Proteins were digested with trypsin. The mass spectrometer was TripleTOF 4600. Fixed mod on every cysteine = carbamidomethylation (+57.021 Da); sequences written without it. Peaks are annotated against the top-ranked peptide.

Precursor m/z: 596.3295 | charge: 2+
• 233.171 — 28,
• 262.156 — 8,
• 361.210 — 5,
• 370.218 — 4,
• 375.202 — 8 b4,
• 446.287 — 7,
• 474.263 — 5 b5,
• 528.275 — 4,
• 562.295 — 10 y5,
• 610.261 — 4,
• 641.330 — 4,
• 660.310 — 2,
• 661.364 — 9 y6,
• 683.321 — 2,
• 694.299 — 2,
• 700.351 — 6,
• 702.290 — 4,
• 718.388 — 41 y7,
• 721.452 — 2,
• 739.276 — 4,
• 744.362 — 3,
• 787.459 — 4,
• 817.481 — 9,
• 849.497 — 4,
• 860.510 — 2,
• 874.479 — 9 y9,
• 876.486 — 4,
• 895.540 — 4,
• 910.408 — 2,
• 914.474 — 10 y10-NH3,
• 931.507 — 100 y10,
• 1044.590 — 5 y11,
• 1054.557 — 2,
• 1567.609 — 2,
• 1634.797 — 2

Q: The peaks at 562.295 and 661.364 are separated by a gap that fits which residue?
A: Delta = 99.069; match: valine (V) (residue mass 99.068).

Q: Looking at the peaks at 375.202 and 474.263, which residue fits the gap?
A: The spacing comes out at 99.061. That corresponds to valine (V), residue mass 99.068.

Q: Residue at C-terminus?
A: R (arginine).

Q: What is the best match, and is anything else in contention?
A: FIGGVGVNSSVR
Certainty: 99%

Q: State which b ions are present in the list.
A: b4 and b5.

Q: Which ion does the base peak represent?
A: The signal at m/z 931.507 is annotated y10: the last 10 residues (GGVGVNSSVR), charge 1+.